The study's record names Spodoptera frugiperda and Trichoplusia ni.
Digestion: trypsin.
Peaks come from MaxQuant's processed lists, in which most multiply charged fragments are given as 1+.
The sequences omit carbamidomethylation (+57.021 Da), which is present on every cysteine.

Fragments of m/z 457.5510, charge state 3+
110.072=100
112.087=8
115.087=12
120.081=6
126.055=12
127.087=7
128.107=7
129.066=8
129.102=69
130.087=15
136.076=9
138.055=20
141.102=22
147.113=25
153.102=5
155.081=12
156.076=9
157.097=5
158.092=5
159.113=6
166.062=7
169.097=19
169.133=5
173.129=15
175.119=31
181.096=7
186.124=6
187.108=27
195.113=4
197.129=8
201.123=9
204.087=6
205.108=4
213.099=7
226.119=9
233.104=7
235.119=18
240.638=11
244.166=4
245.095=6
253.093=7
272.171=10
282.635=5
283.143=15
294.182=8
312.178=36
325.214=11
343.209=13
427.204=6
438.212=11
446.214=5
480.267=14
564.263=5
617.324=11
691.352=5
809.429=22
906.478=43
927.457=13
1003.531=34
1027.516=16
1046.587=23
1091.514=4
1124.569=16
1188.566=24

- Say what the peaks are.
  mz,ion
175.119,y(1) +R
272.171,y(2) +P
343.209,y(3) +A
480.267,y(4) +H
240.638,y(4)++
617.324,y(5) +H
1091.514,y(9)
1188.566,y(10) +P
158.092,y(1)-NH3
927.457,y(8)-NH3
1027.516,y(9)-CH4SO
1124.569,y(10)-CH4SO
155.081,a(2)
110.072,immonium H
112.087,immonium R-NH3

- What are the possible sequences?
  [Gln->pyro-Glu]-QAPM[Oxidation]QAQHHAPR
ID confidence: very high
Competing matches: none

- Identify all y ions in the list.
  y1, y2, y3, y4, y5, y9 and y10.

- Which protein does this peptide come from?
  KH domain-containing, RNA-binding, signal transduction-associated protein 2 isoform X1 (LOC118277122, A0A9R0DFV0, Spodoptera frugiperda), residues 357 to 368.

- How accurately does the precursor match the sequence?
  The m/z calculates to 457.5509, so the error is +0.2 ppm.

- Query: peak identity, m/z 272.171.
  Peak m/z 272.171 -> y(2): the last 2 residues (PR), charge 1+.